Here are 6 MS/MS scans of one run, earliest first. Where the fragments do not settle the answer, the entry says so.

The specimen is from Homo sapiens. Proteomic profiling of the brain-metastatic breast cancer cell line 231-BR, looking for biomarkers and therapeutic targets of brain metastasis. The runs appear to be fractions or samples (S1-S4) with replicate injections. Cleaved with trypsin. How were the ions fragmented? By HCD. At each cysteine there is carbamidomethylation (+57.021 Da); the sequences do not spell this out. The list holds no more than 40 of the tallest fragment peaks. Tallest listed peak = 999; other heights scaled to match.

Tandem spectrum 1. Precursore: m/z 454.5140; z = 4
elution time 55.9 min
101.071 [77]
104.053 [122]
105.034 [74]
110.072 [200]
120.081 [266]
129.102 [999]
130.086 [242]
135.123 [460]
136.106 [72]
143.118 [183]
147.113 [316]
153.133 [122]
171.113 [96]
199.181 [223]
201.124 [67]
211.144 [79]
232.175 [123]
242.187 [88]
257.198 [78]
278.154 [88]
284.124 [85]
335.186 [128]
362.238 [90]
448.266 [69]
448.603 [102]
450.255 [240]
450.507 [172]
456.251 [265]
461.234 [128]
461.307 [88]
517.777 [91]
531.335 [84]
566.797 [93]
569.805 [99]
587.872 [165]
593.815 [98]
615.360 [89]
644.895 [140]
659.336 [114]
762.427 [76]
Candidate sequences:
#1 KLKKPADIPNRFEMK (90%)
Explained intensity: 46%; Bonds covered: 6 of 14; Measured neutral mass: 1814.027 Da; Order taken from the database: K1-L2, P5-D7, P9-E13
Assignments:
101.071 [77] "n/a"
104.053 [122] "imm. M"
105.034 [74] "n/a"
110.072 [200] "n/a"
120.081 [266] "imm. F"
129.102 [999] "y(1)-H2O"
130.086 [242] "y(1)-NH3"
135.123 [460] "n/a"
136.106 [72] "n/a"
143.118 [183] "n/a"
147.113 [316] "y(1)"
153.133 [122] "n/a"
171.113 [96] "n/a"
199.181 [223] "n/a"
201.124 [67] "n/a"
211.144 [79] "n/a"
232.175 [123] "n/a"
242.187 [88] "b(2)"
257.198 [78] "n/a"
278.154 [88] "y(2)"
284.124 [85] "int PAD"
335.186 [128] "n/a"
362.238 [90] "n/a"
448.266 [69] "n/a"
448.603 [102] "n/a"
450.255 [240] "p-NH3⁴⁺"
450.507 [172] "p-NH3⁴⁺ 13C"
456.251 [265] "n/a"
461.234 [128] "y(7)²⁺"
461.307 [88] "n/a"
517.777 [91] "y(8)²⁺"
531.335 [84] "n/a"
566.797 [93] "n/a"
569.805 [99] "n/a"
587.872 [165] "n/a"
593.815 [98] "n/a"
615.360 [89] "n/a"
644.895 [140] "n/a"
659.336 [114] "y(11)²⁺"
762.427 [76] "n/a"

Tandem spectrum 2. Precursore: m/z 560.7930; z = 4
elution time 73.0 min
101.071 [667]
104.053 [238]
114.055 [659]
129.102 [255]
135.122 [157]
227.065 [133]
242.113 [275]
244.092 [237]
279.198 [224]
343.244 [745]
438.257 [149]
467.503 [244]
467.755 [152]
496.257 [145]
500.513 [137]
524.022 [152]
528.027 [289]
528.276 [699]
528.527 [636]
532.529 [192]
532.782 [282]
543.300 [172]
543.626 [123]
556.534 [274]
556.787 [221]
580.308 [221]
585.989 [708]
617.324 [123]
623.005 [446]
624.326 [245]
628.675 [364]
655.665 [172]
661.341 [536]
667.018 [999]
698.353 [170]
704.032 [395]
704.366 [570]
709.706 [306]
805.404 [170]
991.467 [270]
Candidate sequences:
#1 [Acetyl]-AQDQGEKENPMRELRIRK (55%)
#2 YFSEADKIKVAQGVSGAVQDK (10%)
Measured neutral mass: 2239.143 Da
Assignments (top candidate):
101.071 [667] "imm. Q"
104.053 [238] "imm. M"
114.055 [659] "b(1)"
129.102 [255] "y(1)-H2O"
135.122 [157] "n/a"
227.065 [133] "n/a"
242.113 [275] "b(2)"
244.092 [237] "n/a"
279.198 [224] "n/a"
343.244 [745] "y(5)²⁺"
438.257 [149] "y(10)³⁺"
467.503 [244] "n/a"
467.755 [152] "n/a"
496.257 [145] "n/a"
500.513 [137] "y(16)⁴⁺"
524.022 [152] "n/a"
528.027 [289] "n/a"
528.276 [699] "n/a"
528.527 [636] "n/a"
532.529 [192] "y(17)⁴⁺"
532.782 [282] "y(17)⁴⁺ 13C"
543.300 [172] "n/a"
543.626 [123] "n/a"
556.534 [274] "p-NH3⁴⁺"
556.787 [221] "p-NH3⁴⁺ 13C"
580.308 [221] "n/a"
585.989 [708] "y(14)³⁺"
617.324 [123] "n/a"
623.005 [446] "n/a"
624.326 [245] "n/a"
628.675 [364] "y(15)³⁺"
655.665 [172] "n/a"
661.341 [536] "n/a"
667.018 [999] "y(16)³⁺"
698.353 [170] "n/a"
704.032 [395] "n/a"
704.366 [570] "n/a"
709.706 [306] "y(17)³⁺"
805.404 [170] "n/a"
991.467 [270] "n/a"

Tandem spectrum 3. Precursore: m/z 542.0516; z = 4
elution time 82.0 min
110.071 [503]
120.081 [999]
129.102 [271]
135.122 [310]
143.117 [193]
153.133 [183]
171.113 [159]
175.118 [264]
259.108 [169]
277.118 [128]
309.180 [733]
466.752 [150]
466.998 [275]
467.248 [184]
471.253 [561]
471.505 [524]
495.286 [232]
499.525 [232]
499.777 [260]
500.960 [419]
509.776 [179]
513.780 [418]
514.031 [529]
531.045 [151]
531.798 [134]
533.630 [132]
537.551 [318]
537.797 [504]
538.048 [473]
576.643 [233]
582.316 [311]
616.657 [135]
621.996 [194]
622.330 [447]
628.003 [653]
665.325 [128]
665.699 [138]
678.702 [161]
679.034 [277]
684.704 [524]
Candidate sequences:
#1 LGIHEDSTNRRRLSELLR (90%)
Explained intensity: 61%; Bonds covered: 7 of 17; Measured neutral mass: 2164.177 Da; Order taken from the database: E5-D6, S7-L13, S14-L17
Assignments:
110.071 [503] "imm. H"
120.081 [999] "n/a"
129.102 [271] "n/a"
135.122 [310] "n/a"
143.117 [193] "a(2)"
153.133 [183] "n/a"
171.113 [159] "b(2)"
175.118 [264] "y(1)"
259.108 [169] "n/a"
277.118 [128] "n/a"
309.180 [733] "y(5)²⁺"
466.752 [150] "n/a"
466.998 [275] "n/a"
467.248 [184] "n/a"
471.253 [561] "y(15)⁴⁺"
471.505 [524] "y(15)⁴⁺ 13C"
495.286 [232] "n/a"
499.525 [232] "y(16)⁴⁺"
499.777 [260] "y(16)⁴⁺ 13C"
500.960 [419] "y(12)³⁺"
509.776 [179] "n/a"
513.780 [418] "y(17)⁴⁺"
514.031 [529] "y(17)⁴⁺ 13C"
531.045 [151] "n/a"
531.798 [134] "n/a"
533.630 [132] "n/a"
537.551 [318] "p-H2O⁴⁺"
537.797 [504] "p-NH3⁴⁺"
538.048 [473] "p-NH3⁴⁺ 13C"
576.643 [233] "n/a"
582.316 [311] "y(14)³⁺"
616.657 [135] "n/a"
621.996 [194] "n/a"
622.330 [447] "n/a"
628.003 [653] "y(15)³⁺"
665.325 [128] "b(6)"
665.699 [138] "y(16)³⁺"
678.702 [161] "n/a"
679.034 [277] "n/a"
684.704 [524] "y(17)³⁺"

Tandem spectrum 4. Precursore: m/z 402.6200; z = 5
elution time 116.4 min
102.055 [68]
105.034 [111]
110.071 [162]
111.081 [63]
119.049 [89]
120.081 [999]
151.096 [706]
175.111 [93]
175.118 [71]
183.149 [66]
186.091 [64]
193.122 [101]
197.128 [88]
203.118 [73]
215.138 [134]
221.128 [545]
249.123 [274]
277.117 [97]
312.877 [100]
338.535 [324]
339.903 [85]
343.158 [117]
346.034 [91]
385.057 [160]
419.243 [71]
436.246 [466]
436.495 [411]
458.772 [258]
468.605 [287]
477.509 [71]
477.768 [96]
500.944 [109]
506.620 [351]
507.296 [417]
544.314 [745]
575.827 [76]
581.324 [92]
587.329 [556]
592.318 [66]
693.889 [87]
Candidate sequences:
#1 TFEIN[Deamidated]PRHPLIRDMLR (90%)
Explained intensity: 42%; Bonds covered: 7 of 15; Measured neutral mass: 2008.064 Da; Order taken from the database: T1-F2, E3-N5, P6-R7, L10-D13, M14-L15
Assignments:
102.055 [68] "imm. E"
105.034 [111] "n/a"
110.071 [162] "imm. H"
111.081 [63] "n/a"
119.049 [89] "n/a"
120.081 [999] "imm. F"
151.096 [706] "n/a"
175.111 [93] "n/a"
175.118 [71] "y(1)"
183.149 [66] "n/a"
186.091 [64] "n/a"
193.122 [101] "n/a"
197.128 [88] "n/a"
203.118 [73] "n/a"
215.138 [134] "n/a"
221.128 [545] "a(2)"
249.123 [274] "b(2)"
277.117 [97] "int FE"
312.877 [100] "n/a"
338.535 [324] "y(8)³⁺"
339.903 [85] "n/a"
343.158 [117] "n/a"
346.034 [91] "n/a"
385.057 [160] "n/a"
419.243 [71] "y(3)"
436.246 [466] "n/a"
436.495 [411] "n/a"
458.772 [258] "y(7)²⁺"
468.605 [287] "y(11)³⁺"
477.509 [71] "n/a"
477.768 [96] "n/a"
500.944 [109] "n/a"
506.620 [351] "n/a"
507.296 [417] "y(8)²⁺"
544.314 [745] "n/a"
575.827 [76] "y(9)²⁺"
581.324 [92] "n/a"
587.329 [556] "n/a"
592.318 [66] "n/a"
693.889 [87] "y(11)-NH3²⁺"

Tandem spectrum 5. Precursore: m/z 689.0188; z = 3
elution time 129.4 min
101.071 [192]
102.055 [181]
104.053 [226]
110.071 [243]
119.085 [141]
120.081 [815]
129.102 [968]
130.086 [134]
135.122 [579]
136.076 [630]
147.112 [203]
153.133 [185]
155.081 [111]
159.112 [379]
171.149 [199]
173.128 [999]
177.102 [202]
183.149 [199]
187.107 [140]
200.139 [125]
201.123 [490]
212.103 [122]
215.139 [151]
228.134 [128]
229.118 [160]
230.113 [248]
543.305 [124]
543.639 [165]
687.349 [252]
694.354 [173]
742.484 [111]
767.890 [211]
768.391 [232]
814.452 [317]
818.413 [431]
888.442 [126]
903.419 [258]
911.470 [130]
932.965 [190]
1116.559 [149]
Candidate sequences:
#1 SLTQTFATVEVGRWNNNK (90%)
Explained intensity: 52%; Bonds covered: 7 of 17; Measured neutral mass: 2064.035 Da; Order taken from the database: S1-L2, T3-Q4, A7-V9, E10-V11, G12-N17
Assignments:
101.071 [192] "imm. Q"
102.055 [181] "imm. E"
104.053 [226] "n/a"
110.071 [243] "n/a"
119.085 [141] "n/a"
120.081 [815] "imm. F"
129.102 [968] "y(1)-H2O"
130.086 [134] "y(1)-NH3"
135.122 [579] "n/a"
136.076 [630] "n/a"
147.112 [203] "y(1)"
153.133 [185] "n/a"
155.081 [111] "n/a"
159.112 [379] "n/a"
171.149 [199] "n/a"
173.128 [999] "a(2)"
177.102 [202] "n/a"
183.149 [199] "n/a"
187.107 [140] "n/a"
200.139 [125] "n/a"
201.123 [490] "b(2)"
212.103 [122] "n/a"
215.139 [151] "n/a"
228.134 [128] "n/a"
229.118 [160] "n/a"
230.113 [248] "n/a"
543.305 [124] "n/a"
543.639 [165] "n/a"
687.349 [252] "b(13)-NH3²⁺"
694.354 [173] "y(12)²⁺"
742.484 [111] "n/a"
767.890 [211] "y(13)²⁺"
768.391 [232] "y(13)²⁺ 13C"
814.452 [317] "n/a"
818.413 [431] "y(14)²⁺"
888.442 [126] "y(7)"
903.419 [258] "n/a"
911.470 [130] "n/a"
932.965 [190] "y(16)²⁺"
1116.559 [149] "y(9)"

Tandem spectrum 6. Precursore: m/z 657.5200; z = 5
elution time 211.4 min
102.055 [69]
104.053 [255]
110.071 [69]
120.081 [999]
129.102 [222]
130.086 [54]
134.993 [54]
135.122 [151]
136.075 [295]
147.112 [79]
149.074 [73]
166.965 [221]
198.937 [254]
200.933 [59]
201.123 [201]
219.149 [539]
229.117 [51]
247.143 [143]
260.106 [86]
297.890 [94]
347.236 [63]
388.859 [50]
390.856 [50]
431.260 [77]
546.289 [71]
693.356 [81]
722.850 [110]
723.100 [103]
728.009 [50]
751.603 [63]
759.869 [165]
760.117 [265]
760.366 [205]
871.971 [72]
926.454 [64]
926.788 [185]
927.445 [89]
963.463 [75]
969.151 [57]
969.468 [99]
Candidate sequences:
#1 FVMQEEFSRDGKALERFLQDYFDGNLK picked at isotope +1 (35%)
#2 FVMQEEFSRDGKALERFLQ[Deamidated]DYFDGNLK (25%)
#3 FVMQ[Deamidated]EEFSRDGKALERFLQDYFDGNLK (25%)
Measured neutral mass: 3282.564 Da (M+1 peak)
Assignments (top candidate):
102.055 [69] "imm. E"
104.053 [255] "imm. M"
110.071 [69] "n/a"
120.081 [999] "imm. F"
129.102 [222] "y(1)-H2O"
130.086 [54] "y(1)-NH3"
134.993 [54] "n/a"
135.122 [151] "n/a"
136.075 [295] "imm. Y"
147.112 [79] "y(1)"
149.074 [73] "n/a"
166.965 [221] "n/a"
198.937 [254] "n/a"
200.933 [59] "n/a"
201.123 [201] "n/a"
219.149 [539] "a(2)"
229.117 [51] "n/a"
247.143 [143] "b(2)"
260.106 [86] "int MQ"
297.890 [94] "n/a"
347.236 [63] "n/a"
388.859 [50] "n/a"
390.856 [50] "n/a"
431.260 [77] "y(4)"
546.289 [71] "y(5)"
693.356 [81] "y(6)"
722.850 [110] "n/a"
723.100 [103] "n/a"
728.009 [50] "n/a"
751.603 [63] "n/a"
759.869 [165] "n/a"
760.117 [265] "n/a"
760.366 [205] "n/a"
871.971 [72] "n/a"
926.454 [64] "y(23)³⁺"
926.788 [185] "y(23)³⁺ 13C"
927.445 [89] "n/a"
963.463 [75] "n/a"
969.151 [57] "n/a"
969.468 [99] "n/a"